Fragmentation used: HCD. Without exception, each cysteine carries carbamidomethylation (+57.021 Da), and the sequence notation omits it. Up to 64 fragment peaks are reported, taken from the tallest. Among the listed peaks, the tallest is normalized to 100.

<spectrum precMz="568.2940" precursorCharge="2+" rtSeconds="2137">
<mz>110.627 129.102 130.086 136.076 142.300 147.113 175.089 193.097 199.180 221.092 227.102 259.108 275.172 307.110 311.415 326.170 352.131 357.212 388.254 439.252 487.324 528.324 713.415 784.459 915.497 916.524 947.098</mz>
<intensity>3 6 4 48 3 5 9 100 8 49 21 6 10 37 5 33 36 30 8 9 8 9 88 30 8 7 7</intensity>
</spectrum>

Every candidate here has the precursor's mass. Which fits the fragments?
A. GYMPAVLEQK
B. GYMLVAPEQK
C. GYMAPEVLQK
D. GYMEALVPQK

Choice C (GYMAPEVLQK). Count the b and y ions that match: 6 for A, 6 for B, 10 for C and 6 for D.

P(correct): 0.99
Identified fragments:
- a2, 193.097
- y6, 713.415
- b2, 221.092
- immonium Y, 136.076
- b3, 352.131
- PEV internal, 326.170
- y6(2+), 357.212
- y7, 784.459
- PE internal, 227.102
- y2, 275.172
- PEVL internal, 439.252
- y3, 388.254
- y4, 487.324
- y8, 915.497
- y1-H2O, 129.102
- y1, 147.113
- y1-NH3, 130.086